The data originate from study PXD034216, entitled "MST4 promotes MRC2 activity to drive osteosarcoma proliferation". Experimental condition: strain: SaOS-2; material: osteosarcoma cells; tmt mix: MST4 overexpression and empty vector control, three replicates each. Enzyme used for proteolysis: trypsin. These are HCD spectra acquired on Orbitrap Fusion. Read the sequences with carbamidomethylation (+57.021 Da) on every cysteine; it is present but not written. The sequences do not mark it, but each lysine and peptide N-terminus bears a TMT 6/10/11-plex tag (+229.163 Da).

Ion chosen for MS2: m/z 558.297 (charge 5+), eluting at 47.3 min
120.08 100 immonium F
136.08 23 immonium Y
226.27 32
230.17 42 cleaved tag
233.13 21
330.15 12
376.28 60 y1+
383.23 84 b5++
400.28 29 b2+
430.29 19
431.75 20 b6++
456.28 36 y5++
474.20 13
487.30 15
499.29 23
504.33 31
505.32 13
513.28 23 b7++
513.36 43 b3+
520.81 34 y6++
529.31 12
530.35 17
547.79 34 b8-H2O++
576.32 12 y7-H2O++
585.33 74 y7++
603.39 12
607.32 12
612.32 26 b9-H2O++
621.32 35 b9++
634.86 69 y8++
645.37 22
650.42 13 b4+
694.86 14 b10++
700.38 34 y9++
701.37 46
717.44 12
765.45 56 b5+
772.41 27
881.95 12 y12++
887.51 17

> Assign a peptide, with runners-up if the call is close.
- GIIHDPYSEFMVEEHELRK, probability 99%

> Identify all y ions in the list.
y1, y5, y6, y7, y8, y9 and y12.

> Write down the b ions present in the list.
b2, b3, b4, b5, b6, b7, b9 and b10.

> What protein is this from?
Gamma-tubulin complex component 2 (TUBGCP2, Q9BSJ2), residues 398 to 416.